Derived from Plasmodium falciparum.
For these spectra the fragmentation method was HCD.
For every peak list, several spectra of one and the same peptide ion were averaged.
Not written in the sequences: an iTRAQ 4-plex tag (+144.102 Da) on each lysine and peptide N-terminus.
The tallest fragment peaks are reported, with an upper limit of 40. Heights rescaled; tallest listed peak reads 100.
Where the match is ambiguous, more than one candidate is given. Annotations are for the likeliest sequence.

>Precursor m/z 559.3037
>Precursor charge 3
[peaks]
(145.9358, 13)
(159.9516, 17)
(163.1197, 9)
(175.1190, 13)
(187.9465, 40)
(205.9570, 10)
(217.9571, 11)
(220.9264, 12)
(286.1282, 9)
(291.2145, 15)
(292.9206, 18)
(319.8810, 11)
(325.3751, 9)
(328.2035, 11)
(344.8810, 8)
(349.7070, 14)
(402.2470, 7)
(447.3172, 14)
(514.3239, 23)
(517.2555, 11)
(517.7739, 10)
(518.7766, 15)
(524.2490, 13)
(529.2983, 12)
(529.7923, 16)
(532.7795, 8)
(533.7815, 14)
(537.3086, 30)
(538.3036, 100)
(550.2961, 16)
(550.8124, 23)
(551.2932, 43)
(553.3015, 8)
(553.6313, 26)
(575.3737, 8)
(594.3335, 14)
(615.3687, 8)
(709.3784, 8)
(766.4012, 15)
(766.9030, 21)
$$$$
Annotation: y7 2+ (537.31); precursor-NH3 3+ (553.63); y8 2+ (594.33); y2 (447.32); y1 (175.12); y3 (575.37); precursor-H2O 3+ (553.30); y10 2+ (709.38)
Putative peptide: NTENQEQIQKR (confidence 0.99)
Modified residues: only the fixed ones
Molecular formula: C63[13C]6H118N22[15N]2O24
Monoisotopic mass: 1674.8893 Da
Cleavages seen: 6 of 10